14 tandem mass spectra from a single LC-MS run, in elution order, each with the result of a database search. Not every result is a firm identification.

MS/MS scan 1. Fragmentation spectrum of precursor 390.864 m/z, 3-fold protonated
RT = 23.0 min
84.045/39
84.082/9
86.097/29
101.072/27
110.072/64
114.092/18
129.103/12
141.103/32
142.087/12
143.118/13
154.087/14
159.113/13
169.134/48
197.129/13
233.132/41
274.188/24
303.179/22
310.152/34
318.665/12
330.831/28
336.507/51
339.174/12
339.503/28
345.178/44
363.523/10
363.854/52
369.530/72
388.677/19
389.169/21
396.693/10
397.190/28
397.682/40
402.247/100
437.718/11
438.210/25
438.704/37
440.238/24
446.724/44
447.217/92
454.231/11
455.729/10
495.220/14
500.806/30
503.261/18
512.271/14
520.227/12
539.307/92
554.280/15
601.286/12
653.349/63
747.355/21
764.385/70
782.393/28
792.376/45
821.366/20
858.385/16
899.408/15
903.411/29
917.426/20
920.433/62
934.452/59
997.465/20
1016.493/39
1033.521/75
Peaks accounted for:
402.247 y(3)
539.307 y(4)
447.217 y(7)-17^2+
369.530 p-64^3+
764.385 y(6)-18
110.072 H immonium
653.349 y(5)
446.724 y(7)-18^2+
233.132 a(2)
84.045 E-18 immonium
86.097 L/I immonium
782.393 y(6)
101.072 Q immonium
274.188 y(2)
503.261 y(8)-18^2+
512.271 y(8)^2+
197.129 b(2)-64
318.665 y(5)-17^2+
454.231 b(4)-64
455.729 y(7)^2+
What it could be:
- M[Oxidation]LQENHQRV: near certain

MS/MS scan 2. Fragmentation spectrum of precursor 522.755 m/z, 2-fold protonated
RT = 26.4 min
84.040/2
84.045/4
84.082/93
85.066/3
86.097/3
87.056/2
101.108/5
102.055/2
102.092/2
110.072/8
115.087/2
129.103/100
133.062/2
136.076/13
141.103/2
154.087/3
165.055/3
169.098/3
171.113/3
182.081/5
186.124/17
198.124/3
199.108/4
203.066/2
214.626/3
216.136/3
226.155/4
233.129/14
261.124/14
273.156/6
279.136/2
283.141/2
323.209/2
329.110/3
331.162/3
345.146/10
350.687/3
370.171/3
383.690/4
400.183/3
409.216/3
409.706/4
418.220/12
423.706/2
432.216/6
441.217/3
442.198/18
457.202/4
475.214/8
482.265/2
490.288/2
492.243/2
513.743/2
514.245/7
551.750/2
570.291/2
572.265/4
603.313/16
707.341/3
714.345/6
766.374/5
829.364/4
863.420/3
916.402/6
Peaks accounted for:
84.082 K-17 immonium
442.198 y(3)
603.313 b(6)
136.076 Y immonium
345.146 y(2)
475.214 b(5)
514.245 p-17^2+
273.156 int. SGK
916.402 y(8)
432.216 b(8)^2+
714.345 y(6)
101.108 a(1)
182.081 y(1)
199.108 b(2)-17
829.364 y(7)
457.202 b(5)-18
350.687 b(7)^2+
863.420 b(8)
331.162 b(3)
198.124 b(2)-18
216.136 b(2)
400.183 b(4)-18
423.706 b(8)-17^2+
570.291 y(4)
513.743 p-18^2+
What it could be:
- KSDSGKPYY: near certain

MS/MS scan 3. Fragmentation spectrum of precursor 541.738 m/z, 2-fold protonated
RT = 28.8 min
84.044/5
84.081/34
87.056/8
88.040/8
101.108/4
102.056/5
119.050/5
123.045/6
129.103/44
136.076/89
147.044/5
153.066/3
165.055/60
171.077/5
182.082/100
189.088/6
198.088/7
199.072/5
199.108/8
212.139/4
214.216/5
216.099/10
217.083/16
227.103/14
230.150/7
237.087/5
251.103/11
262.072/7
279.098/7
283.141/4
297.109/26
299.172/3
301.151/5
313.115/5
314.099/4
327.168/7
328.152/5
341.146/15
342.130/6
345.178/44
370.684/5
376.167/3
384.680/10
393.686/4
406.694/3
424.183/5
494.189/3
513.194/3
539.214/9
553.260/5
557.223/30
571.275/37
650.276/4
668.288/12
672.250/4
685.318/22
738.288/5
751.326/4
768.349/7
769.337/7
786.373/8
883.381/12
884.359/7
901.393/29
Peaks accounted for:
182.082 y(1)
136.076 Y immonium
345.178 b(3)
571.275 b(5)
84.081 K-17 immonium
557.223 int. PENTD
901.393 b(8)
297.109 y(2)
685.318 b(6)
217.083 int. TD
341.146 int. PEN
227.103 int. PE
668.288 b(6)-17
883.381 b(8)-18
384.680 b(7)-18^2+
216.099 int. NT
199.108 int. PE-28
88.040 D immonium
786.373 b(7)
87.056 N immonium
768.349 b(7)-18
230.150 b(2)
198.088 int. NT-18
327.168 b(3)-18
884.359 b(8)-17
279.098 y(2)-18
769.337 b(7)-17
342.130 int. DPE
189.088 int. TD-28
102.056 E immonium
553.260 b(5)-18
199.072 int. TD-18
84.044 E-18 immonium
328.152 b(3)-17
101.108 a(1)
212.139 b(2)-18
393.686 b(7)^2+
494.189 y(4)-18
What it could be:
- KTDPENTDY: near certain

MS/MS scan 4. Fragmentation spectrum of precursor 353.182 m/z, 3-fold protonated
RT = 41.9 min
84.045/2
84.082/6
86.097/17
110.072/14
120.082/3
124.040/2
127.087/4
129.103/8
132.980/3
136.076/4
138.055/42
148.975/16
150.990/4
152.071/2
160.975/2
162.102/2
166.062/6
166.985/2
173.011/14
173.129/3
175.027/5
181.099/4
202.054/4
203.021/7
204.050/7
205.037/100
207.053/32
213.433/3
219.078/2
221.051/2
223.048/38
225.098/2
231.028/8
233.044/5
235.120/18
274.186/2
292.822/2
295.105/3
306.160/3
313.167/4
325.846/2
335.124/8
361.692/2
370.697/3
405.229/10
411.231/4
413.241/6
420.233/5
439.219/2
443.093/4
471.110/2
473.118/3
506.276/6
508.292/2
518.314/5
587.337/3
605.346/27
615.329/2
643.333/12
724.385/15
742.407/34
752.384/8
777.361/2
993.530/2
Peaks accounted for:
742.407 y(6)
605.346 y(5)
86.097 L/I immonium
110.072 H immonium
405.229 y(3)
420.233 y(7)^2+
518.314 y(4)
411.231 y(7)-18^2+
587.337 y(5)-18
219.078 b(2)
274.186 y(2)
What it could be:
- AM[Oxidation]PHSIMRV: near certain

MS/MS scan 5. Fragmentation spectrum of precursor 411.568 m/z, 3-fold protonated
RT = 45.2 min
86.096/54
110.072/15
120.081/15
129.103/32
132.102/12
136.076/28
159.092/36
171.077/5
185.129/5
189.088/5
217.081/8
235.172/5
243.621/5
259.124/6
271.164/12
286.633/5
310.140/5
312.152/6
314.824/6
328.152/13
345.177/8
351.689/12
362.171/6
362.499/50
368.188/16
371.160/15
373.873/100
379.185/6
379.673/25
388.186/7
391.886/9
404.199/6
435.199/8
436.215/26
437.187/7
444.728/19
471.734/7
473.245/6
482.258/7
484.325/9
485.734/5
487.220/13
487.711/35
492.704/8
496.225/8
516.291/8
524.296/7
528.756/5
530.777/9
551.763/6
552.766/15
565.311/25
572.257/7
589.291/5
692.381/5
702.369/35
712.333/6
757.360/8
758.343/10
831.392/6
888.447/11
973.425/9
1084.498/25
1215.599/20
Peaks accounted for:
86.096 L/I immonium
120.081 F immonium
271.164 b(4)^2+
132.102 y(1)
524.296 b(4)-17
482.258 y(7)^2+
473.245 b(7)^2+
404.199 y(6)^2+
692.381 y(5)
What it could be:
- RLRDFQERL: very likely

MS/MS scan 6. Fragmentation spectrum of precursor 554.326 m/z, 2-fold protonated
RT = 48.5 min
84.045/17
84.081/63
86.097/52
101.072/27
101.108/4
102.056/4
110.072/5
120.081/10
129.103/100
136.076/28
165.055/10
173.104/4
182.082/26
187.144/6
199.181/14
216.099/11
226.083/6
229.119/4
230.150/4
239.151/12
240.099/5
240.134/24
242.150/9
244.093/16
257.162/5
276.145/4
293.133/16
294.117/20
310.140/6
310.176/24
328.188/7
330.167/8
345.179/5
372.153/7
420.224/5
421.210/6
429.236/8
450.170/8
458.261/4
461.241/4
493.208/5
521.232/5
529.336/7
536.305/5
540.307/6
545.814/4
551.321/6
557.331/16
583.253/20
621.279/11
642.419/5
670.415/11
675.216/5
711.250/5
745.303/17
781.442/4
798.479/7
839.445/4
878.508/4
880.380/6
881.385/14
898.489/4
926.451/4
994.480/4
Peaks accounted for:
84.081 K-17 immonium
86.097 L/I immonium
136.076 Y immonium
101.072 Q immonium
182.082 y(1)
310.176 y(2)
84.045 Q-17 immonium
557.331 b(5)
328.188 int. DLV
798.479 b(7)
529.336 a(5)
540.307 b(5)-17
551.321 y(4)
345.179 b(3)
101.108 K immonium
781.442 b(7)-17
458.261 b(4)
878.508 y(7)
545.814 p-17^2+
230.150 b(2)
What it could be:
- TKDLVQLKY: toss-up
- TKDLVLQKY: toss-up
The peaks leave doubt about the order of one residue pair.

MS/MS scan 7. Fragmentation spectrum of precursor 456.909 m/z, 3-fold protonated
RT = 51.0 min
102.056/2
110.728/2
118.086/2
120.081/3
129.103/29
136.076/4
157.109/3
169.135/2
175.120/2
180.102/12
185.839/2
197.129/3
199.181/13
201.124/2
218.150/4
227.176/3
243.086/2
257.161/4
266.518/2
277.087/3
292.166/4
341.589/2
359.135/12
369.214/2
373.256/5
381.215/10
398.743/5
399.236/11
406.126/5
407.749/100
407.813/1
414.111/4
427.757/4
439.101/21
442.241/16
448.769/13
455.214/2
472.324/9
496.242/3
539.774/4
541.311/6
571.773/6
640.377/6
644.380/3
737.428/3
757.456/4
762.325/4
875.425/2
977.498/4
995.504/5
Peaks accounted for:
199.181 a(2)
381.215 y(3)
571.773 y(9)^2+
995.504 y(8)
977.498 y(8)-18
218.150 y(2)
136.076 Y immonium
539.774 y(9)-64^2+
227.176 b(2)
496.242 y(4)
201.124 y(2)-17
369.214 y(6)^2+
102.056 E immonium
What it could be:
- ILM[Oxidation]EEIKDYKA: near certain

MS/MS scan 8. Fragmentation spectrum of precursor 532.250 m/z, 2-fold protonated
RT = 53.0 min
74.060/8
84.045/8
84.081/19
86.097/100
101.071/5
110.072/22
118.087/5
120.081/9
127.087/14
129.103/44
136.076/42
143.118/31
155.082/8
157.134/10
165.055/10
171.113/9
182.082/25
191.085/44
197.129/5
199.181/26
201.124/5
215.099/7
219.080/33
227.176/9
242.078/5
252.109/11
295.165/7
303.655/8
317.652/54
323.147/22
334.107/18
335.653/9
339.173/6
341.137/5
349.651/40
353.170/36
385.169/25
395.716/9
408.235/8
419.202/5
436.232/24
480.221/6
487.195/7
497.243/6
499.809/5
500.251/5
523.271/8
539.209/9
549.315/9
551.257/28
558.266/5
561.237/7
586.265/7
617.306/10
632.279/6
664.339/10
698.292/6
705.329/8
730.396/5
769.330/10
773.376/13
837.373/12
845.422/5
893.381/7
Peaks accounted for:
86.097 L/I immonium
191.085 a(2)
136.076 Y immonium
349.651 b(7)^2+
219.080 b(2)
143.118 int. IG-28
385.169 b(8)^2+
182.082 y(1)
323.147 int. GGHA
110.072 H immonium
334.107 b(3)
252.109 int. GGH
617.306 y(6)
769.330 b(8)
171.113 int. IG
155.082 b(2)-64
705.329 b(8)-64
561.237 b(6)
295.165 y(2)
698.292 b(7)
500.251 p-64^2+
845.422 y(8)
730.396 y(7)
What it could be:
- M[Oxidation]ADIGGHAIY: near certain

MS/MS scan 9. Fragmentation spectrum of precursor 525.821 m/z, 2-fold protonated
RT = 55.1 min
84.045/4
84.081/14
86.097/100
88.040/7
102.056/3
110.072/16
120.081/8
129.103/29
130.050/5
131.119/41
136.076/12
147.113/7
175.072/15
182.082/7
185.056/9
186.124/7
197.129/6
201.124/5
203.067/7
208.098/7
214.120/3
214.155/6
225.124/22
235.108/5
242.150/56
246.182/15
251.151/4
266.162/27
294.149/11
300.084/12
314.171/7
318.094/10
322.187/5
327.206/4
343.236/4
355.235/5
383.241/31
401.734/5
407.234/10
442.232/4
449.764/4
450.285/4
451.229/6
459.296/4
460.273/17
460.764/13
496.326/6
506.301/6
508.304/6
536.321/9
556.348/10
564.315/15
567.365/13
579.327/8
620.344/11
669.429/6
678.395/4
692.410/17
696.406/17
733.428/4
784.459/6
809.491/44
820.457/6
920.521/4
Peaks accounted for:
86.097 L/I immonium
242.150 b(2)
809.491 y(7)
383.241 y(3)
266.162 int. HK
225.124 b(2)-17
460.273 y(8)-18^2+
696.406 y(6)
110.072 H immonium
246.182 y(2)
84.081 K-17 immonium
460.764 y(8)-17^2+
567.365 y(5)
314.171 int. LEA
214.155 a(2)
496.326 y(4)
451.229 int. EAIH
322.187 int. AIH
355.235 b(3)
920.521 y(8)-17
678.395 y(6)-18
84.045 E-18 immonium
450.285 int. AIHK
251.151 int. IH
442.232 int. QLEA
102.056 E immonium
What it could be:
- LQLEAIHKV: near certain
Apparently also in the isolation window: DSDLNVLM[Oxidation]K, 2+, precursor 525.76. Ions: y(1) 147.113, b(2) 203.067, y(2) 294.149, b(3) 318.094, y(3) 407.234, y(4) 506.301, y(5) 620.344, y(6) 733.428

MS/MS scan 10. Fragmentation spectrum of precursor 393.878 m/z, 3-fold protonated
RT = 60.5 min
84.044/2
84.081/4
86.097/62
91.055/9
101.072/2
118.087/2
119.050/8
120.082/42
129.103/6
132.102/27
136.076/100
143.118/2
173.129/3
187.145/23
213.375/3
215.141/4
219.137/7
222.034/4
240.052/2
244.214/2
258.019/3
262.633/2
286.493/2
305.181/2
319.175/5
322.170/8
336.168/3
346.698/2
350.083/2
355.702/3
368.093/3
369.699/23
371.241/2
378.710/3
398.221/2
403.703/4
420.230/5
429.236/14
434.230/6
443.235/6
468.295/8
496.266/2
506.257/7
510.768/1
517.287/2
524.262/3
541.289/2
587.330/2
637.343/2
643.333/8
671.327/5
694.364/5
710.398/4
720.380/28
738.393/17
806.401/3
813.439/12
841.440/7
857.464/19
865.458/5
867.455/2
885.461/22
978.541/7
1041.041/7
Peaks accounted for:
136.076 Y immonium
86.097 L/I immonium
120.082 F immonium
720.380 b(6)-18
132.102 y(1)
187.145 a(2)
369.699 b(6)^2+
885.461 b(7)
857.464 a(7)
738.393 b(6)
434.230 b(7)-18^2+
443.235 b(7)^2+
319.175 b(5)^2+
710.398 a(6)
215.141 b(2)
524.262 int. HRET
84.044 E-18 immonium
637.343 b(5)
867.455 b(7)-18
What it could be:
- TLHRETFYL: near certain

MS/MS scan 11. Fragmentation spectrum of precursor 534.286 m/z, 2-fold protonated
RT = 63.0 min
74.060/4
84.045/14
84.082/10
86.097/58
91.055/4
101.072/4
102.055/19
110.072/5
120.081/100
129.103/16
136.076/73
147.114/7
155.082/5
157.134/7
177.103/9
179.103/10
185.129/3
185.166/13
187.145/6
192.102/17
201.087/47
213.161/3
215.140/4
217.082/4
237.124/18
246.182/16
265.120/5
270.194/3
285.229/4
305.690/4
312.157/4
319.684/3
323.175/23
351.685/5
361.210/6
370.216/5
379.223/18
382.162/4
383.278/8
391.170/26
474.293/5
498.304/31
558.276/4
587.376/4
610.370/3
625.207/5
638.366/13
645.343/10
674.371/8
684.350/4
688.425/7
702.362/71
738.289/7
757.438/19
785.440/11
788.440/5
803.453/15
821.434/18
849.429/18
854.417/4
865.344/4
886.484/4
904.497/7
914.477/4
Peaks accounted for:
136.076 Y immonium
86.097 L/I immonium
237.124 a(2)
129.103 y(1)-18
246.182 y(2)
803.453 y(7)
785.440 y(7)-18
84.082 K-17 immonium
147.114 y(1)
688.425 y(6)
904.497 y(8)
361.210 y(3)
474.293 y(4)
265.120 b(2)
886.484 y(8)-18
74.060 T immonium
587.376 y(5)
What it could be:
- YTDTILDVK: near certain
Apparently also in the isolation window: RLLDM[Oxidation]GFEA, 2+, precursor 534.27. Ions: b(2) 270.194, b(3) 383.278, b(4) 498.304, b(5) 645.343, b(6) 702.362, b(7) 849.429

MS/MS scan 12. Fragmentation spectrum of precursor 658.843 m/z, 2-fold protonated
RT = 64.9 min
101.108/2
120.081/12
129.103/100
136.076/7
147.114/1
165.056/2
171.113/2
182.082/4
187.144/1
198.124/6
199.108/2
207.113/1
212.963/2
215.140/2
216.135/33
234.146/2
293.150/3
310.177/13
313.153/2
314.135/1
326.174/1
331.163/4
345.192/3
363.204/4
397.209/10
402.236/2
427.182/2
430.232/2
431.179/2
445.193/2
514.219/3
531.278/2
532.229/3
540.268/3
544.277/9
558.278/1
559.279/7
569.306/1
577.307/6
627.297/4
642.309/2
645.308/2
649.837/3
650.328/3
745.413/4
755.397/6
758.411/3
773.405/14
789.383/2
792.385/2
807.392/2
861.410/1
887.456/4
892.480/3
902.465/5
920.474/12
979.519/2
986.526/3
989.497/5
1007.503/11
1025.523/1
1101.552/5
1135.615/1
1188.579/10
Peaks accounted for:
216.135 b(2)
773.405 b(7)
310.177 y(2)
920.474 b(8)
120.081 F immonium
1007.503 b(9)
1188.579 y(10)
397.209 y(3)
544.277 y(4)
559.279 b(5)
136.076 Y immonium
755.397 b(7)-18
198.124 b(2)-18
1101.552 y(9)
989.497 b(9)-18
902.465 b(8)-18
182.082 y(1)
331.163 b(3)
745.413 a(7)
363.204 int. FSK
887.456 y(7)
758.411 y(6)
892.480 a(8)
650.328 p-17^2+
986.526 y(8)
649.837 p-18^2+
293.150 y(2)-17
345.192 int. FSK-18
642.309 b(6)-18
101.108 a(1)
430.232 b(4)
313.153 b(3)-18
979.519 a(9)
402.236 a(4)
431.179 int. SDVE
199.108 b(2)-17
445.193 int. DVET
531.278 a(5)
215.140 int. TI
1135.615 b(10)
314.135 b(3)-17
187.144 int. TI-28
What it could be:
- KSDVETIFSKY: near certain

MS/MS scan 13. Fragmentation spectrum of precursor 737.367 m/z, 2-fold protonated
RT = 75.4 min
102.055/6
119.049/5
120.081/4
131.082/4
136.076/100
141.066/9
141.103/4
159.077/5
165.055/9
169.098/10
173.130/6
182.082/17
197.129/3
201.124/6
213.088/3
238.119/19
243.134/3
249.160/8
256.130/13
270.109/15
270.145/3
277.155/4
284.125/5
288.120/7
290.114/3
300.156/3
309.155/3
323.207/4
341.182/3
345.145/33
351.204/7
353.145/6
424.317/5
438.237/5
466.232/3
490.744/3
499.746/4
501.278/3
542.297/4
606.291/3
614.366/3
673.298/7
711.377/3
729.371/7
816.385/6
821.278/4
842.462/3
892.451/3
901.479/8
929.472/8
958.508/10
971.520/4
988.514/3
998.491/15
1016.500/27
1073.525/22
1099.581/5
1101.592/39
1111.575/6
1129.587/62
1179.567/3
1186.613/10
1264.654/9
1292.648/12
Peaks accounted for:
136.076 Y immonium
1129.587 b(11)
1101.592 a(11)
345.145 y(2)
1016.500 b(10)
1073.525 y(9)
182.082 y(1)
998.491 b(10)-18
270.109 b(3)-18
1292.648 b(12)
1186.613 y(10)
958.508 y(8)
1264.654 a(12)
141.066 b(2)-18
901.479 y(7)
929.472 b(9)
249.160 int. LY-28
288.120 b(3)
1111.575 b(11)-18
201.124 int. SI
173.130 int. SI-28
816.385 b(8)
102.055 E immonium
159.077 b(2)
131.082 a(2)
277.155 int. LY
499.746 b(10)-18^2+
243.134 int. EI
988.514 a(10)
What it could be:
- GTEIDGRSISLYY: near certain

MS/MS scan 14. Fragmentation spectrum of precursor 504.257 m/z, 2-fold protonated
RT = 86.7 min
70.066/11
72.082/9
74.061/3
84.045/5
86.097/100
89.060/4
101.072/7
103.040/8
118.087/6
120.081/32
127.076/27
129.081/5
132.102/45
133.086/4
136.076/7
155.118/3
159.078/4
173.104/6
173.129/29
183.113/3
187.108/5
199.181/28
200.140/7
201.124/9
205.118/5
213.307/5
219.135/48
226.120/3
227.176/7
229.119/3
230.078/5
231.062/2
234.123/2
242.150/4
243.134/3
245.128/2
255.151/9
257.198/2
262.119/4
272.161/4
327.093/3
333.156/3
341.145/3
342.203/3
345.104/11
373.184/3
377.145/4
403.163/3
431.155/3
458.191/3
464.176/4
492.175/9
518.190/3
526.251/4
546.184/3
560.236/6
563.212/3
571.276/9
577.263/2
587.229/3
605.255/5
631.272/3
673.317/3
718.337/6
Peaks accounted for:
86.097 L/I immonium
219.135 y(2)
132.102 y(1)
120.081 F immonium
199.181 a(2)
345.104 int. DDN
492.175 int. DDNF
201.124 y(2)-18
571.276 b(5)
227.176 b(2)
718.337 b(6)
230.078 int. DN
377.145 int. DNF
159.078 int. AS
262.119 int. NF
272.161 y(3)-18
458.191 int. LDDN
342.203 b(3)
229.119 int. LD
333.156 int. NFA
234.123 int. NF-28
231.062 int. DD
What it could be:
- LLDDNFASI: near certain

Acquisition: The origin of the sample is Homo sapiens. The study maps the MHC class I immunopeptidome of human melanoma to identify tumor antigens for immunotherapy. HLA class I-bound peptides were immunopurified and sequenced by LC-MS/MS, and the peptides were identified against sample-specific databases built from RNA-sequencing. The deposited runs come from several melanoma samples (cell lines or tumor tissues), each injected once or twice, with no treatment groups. Conditions of this sample: extract: MHC class I immunoprecipitated peptides. The experiment did not involve protease digestion of the sample. The instrument used was orbitrap.